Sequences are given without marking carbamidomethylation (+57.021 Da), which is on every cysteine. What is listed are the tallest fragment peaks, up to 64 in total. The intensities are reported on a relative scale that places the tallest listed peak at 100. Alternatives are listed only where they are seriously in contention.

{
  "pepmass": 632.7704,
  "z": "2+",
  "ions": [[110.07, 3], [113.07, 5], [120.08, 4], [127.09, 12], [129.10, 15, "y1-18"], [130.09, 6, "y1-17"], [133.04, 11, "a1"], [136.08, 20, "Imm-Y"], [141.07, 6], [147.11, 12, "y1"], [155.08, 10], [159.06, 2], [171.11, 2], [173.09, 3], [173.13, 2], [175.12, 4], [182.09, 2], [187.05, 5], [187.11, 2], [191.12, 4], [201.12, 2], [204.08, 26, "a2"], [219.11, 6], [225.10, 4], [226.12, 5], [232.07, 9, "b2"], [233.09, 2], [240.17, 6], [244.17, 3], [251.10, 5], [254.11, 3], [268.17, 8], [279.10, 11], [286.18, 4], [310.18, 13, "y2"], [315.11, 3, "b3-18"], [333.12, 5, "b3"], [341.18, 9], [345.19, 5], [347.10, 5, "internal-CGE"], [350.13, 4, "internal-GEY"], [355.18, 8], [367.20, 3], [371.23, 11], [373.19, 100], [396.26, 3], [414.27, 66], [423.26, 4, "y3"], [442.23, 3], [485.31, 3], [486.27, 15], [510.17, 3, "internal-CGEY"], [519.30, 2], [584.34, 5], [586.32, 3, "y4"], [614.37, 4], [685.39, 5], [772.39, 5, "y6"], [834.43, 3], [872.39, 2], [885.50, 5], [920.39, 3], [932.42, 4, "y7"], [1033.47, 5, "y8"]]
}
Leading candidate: CATCGEYIYK - 99%
Elemental formula: C54H81N13O18S2

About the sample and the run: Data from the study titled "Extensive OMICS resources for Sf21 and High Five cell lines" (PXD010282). Species in the dataset: Spodoptera frugiperda and Trichoplusia ni. Recorded for this sample: strain: Sf21; material: cells; extract: tryptic peptides, high pH reversed-phase prefractionated; method: MaxQuant Andromeda peak list, HCD FTMS. The digesting enzyme was trypsin. These are deconvoluted peaks, so an ion of higher charge, the precursor included, can appear at its 1+ m/z.